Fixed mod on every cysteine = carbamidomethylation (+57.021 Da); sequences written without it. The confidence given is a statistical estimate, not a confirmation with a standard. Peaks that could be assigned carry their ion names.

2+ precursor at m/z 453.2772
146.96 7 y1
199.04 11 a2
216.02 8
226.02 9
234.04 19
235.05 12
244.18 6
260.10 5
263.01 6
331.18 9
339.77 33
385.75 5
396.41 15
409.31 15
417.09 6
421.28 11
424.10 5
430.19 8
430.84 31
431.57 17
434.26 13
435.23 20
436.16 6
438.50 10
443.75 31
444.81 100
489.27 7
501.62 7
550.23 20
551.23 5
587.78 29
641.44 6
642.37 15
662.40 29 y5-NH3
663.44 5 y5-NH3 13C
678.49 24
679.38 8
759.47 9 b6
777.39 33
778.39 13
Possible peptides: {"(+42.01)-ALIYQKK": "55%", "LIEKFQK": "10%", "KNTKLSSK": "10%"}

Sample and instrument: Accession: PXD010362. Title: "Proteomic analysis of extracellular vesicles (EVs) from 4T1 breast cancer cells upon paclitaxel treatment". Sampled organism(s): Mus musculus. Sample details: strain: 4T1; material: extracellular vesicles; treatment: vehicle (cremophor); time: 72 h; medium: EV-depleted medium with 5% FBS. Measurements were performed with LTQ Orbitrap Elite as the instrument. Expect fragment mass errors of up to 0.5 m/z.